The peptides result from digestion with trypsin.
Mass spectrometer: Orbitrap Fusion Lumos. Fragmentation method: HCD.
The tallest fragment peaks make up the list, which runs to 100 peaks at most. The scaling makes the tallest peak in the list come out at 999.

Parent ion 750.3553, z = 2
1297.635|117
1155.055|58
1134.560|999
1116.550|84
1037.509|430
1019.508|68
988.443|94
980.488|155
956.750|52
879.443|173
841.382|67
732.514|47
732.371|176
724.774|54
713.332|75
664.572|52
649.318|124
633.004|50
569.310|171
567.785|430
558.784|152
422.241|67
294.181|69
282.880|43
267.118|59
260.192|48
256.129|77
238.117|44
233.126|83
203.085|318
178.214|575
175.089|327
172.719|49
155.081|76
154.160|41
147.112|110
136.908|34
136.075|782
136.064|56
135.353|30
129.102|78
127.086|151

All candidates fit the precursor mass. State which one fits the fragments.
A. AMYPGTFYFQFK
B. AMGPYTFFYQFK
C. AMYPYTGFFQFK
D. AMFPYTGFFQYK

Candidate A.

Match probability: 0.99
Labelled peaks:
127.086: int(PG-CO)
129.102: y1-H2O
136.075: Imm-Y
147.112: y1
155.081: int(PG)
175.089: a2
203.085: b2
238.117: int(PGT-H2O)
256.129: int(PGT)
294.181: y2
422.241: y3
558.784: y9-H2O²⁺
567.785: y9²⁺
569.310: y4
649.318: y10²⁺
713.332: int(PGTFYF)
732.371: y5
879.443: y6
980.488: y7
1019.508: y8-H2O
1037.509: y8
1116.550: y9-H2O
1134.560: y9
1297.635: y10